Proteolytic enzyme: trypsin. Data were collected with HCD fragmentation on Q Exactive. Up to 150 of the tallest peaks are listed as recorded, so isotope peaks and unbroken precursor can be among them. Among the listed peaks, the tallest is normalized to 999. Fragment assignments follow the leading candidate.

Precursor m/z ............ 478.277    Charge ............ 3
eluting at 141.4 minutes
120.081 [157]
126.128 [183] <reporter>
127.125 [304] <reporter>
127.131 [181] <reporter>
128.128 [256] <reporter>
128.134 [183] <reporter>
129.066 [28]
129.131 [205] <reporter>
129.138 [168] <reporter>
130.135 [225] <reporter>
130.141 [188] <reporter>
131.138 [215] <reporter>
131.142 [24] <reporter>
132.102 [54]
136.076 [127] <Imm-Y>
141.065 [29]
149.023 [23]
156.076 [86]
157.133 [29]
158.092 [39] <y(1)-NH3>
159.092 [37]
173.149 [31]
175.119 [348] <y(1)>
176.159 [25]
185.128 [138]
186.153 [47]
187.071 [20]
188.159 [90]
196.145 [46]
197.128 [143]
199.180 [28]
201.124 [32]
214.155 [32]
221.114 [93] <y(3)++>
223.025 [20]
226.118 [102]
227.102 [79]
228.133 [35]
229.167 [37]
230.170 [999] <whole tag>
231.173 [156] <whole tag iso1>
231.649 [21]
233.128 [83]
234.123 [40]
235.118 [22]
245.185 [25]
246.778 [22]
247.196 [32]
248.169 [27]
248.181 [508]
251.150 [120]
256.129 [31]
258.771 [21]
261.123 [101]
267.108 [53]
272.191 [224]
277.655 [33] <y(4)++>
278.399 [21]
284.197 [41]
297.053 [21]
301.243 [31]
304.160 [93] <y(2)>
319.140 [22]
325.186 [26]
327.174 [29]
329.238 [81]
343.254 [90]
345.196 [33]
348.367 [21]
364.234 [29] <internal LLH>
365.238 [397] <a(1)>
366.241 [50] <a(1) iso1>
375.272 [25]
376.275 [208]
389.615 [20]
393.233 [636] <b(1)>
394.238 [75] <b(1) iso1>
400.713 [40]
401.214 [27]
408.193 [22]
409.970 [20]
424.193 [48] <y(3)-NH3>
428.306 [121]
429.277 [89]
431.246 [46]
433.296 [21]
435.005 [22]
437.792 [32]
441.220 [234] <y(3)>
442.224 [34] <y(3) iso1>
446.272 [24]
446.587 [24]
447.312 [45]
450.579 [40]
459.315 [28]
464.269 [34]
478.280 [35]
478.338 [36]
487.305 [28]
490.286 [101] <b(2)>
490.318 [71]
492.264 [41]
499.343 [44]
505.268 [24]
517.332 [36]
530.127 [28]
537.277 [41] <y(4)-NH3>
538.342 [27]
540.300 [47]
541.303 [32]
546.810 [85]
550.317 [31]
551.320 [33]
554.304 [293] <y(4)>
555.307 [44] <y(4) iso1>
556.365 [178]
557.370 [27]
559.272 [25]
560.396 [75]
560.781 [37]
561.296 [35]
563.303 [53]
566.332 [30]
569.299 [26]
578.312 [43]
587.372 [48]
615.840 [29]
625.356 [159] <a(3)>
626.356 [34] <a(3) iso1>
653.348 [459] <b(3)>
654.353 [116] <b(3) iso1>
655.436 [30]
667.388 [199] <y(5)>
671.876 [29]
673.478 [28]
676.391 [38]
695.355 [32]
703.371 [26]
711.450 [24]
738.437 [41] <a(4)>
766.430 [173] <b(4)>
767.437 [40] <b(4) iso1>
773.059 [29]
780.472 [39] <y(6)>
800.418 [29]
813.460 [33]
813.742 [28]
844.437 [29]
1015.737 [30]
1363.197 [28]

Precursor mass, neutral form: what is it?
Taking the proton mass 1.00728 off the m/z and then multiplying by 3 gives 1431.809 Da.

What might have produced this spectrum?
(tmt)-YPYLLLHER
Est. probability: 0.99
Probably mixed in: (tmt)-VVAGVANALAHK(tmt)YH, 4+, precursor 477.79. Ions: y(1) 156.076, y(2) 319.140, b(2) 428.306, b(3) 499.343, b(4) 556.365, b(5) 655.436, y(4) 813.460